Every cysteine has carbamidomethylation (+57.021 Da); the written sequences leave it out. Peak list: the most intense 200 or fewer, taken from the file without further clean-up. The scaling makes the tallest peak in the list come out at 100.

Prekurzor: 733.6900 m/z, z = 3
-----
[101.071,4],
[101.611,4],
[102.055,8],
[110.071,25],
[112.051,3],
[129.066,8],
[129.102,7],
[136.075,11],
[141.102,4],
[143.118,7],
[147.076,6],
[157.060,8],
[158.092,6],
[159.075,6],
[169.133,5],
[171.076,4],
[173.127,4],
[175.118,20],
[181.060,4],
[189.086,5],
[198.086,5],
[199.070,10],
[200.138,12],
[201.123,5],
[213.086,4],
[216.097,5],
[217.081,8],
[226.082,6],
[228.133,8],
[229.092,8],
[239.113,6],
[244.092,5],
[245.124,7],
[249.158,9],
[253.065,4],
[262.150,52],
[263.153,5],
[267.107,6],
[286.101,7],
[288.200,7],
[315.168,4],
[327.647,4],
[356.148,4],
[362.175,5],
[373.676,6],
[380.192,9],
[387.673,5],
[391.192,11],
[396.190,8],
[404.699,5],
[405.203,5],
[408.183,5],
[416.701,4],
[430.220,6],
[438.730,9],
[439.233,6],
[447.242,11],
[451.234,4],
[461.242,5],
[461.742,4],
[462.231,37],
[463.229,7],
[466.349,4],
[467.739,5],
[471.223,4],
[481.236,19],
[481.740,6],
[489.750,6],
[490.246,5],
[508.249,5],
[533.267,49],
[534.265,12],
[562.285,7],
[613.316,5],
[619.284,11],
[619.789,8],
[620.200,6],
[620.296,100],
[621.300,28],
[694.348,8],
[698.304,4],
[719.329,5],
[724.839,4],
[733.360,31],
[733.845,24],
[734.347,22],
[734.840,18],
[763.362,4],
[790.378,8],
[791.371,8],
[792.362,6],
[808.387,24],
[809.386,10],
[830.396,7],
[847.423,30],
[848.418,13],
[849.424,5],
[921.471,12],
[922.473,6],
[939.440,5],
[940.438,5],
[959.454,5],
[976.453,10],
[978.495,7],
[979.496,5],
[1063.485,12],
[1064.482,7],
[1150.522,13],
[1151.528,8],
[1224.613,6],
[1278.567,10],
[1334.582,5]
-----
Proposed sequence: LEHTVNNLGASSENLSAAESR (confidence 99%)
Modified residues: none; Calculated mass: 2198.0564 Da; Order taken from the database: L1-H3, V5-N6, N14-L15
Annotation: 101.07 (int GA-CO), 102.06 (immonium E), 110.07 (immonium H), 129.07 (int GA), 158.09 (y1-NH3+), 159.08 (int AS), 173.13 (int TV-CO), 175.12 (y1+), 189.09 (int SE-CO), 198.09 (int GAS-H2O), 199.07 (int SE-H2O), 200.14 (int NL-CO), 201.12 (int TV), 216.10 (int GAS), 217.08 (int SE), 226.08 (int EN-H2O), 228.13 (int NL), 229.09 (int NN), 239.11 (int HT), 244.09 (int EN), 245.12 (y2-NH3+), 262.15 (y2+), 263.15 (y2+ isotope), 267.11 (int EH), 362.18 (b3-H2O+), 380.19 (b3+), 391.19 (y3+), 396.19 (b7-NH3++), 404.70 (b7++), 405.20 (b7++ isotope), 461.24 (b8++), 461.74 (b8++ isotope), 462.23 (y4+), 463.23 (b4-H2O+), 481.24 (b4+), 489.75 (b9++), 533.27 (y5+), 534.27 (y5+ isotope), 562.29 (b5-H2O+), 620.30 (y6+), 621.30 (y6+ isotope), 694.35 (b6+), 724.84 (b14-H2O++), 790.38 (b15++), 791.37 (b7-NH3+), 808.39 (b7+), 809.39 (b7+ isotope), 830.40 (y8-NH3+), 847.42 (y8+), 921.47 (b8+), 922.47 (b8+ isotope), 959.45 (y9-NH3+), 976.45 (y9+), 978.50 (b9+), 979.50 (b9+ isotope), 1063.49 (y10+), 1064.48 (y10+ isotope), 1150.52 (y11+), 1151.53 (y11+ isotope), 1278.57 (y13+)

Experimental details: The protein sample was treated with trypsin for digestion. Spectra were recorded on Q Exactive using HCD fragmentation.